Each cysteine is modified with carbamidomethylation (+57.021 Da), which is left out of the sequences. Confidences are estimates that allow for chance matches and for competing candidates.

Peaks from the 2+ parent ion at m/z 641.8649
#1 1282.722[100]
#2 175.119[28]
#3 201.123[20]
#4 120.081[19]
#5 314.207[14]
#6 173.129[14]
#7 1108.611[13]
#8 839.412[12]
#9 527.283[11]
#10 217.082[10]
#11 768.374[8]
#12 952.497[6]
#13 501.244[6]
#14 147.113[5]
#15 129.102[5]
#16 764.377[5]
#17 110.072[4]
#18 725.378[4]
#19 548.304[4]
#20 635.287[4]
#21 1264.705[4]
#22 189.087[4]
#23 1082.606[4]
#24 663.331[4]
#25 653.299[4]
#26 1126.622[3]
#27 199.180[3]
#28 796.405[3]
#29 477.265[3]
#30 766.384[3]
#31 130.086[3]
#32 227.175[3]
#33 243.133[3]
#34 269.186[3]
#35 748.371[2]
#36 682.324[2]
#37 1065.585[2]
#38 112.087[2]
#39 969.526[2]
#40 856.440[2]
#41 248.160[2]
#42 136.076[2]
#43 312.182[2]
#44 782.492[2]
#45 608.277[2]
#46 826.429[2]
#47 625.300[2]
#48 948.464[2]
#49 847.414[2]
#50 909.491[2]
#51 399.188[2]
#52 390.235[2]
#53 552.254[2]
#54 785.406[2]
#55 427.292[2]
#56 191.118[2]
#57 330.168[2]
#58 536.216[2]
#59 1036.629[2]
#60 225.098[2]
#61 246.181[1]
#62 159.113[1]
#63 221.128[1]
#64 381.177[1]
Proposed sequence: SLLLAGARPNDR (confident)
Modifications: none; Precursor mass error: -0.1 ppm; Matched intensity: 61%; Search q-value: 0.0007; Precursor neutral mass: 1281.715 Da; Stretches of unproven order: S1-L2, G6-R8, P9-D11
Marked peaks: 112.087 immonium R-NH3, 173.129 a2, 175.119 y1, 201.123 b2, 314.207 b3, 427.292 b4, 501.244 y4, 768.374 y7-NH3, 782.492 b8, 785.406 y7, 839.412 y8-NH3, 856.440 y8, 952.497 y9-NH3, 969.526 y9, 1065.585 y10-NH3, 1082.606 y10, 1108.611 b11, 1282.722 precursor

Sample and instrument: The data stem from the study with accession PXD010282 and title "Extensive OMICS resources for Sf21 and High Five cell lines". The study's record names Spodoptera frugiperda and Trichoplusia ni. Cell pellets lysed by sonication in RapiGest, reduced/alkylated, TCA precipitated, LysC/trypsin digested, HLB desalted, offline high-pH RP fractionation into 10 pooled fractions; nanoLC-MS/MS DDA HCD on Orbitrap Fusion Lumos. Sample details: strain: Sf21; material: cells; extract: tryptic peptides, high pH reversed-phase prefractionated; method: MaxQuant Andromeda peak list, HCD FTMS. Peptides were produced with trypsin as the protease. Fragments with a clear isotope pattern were recalculated as singly charged ions.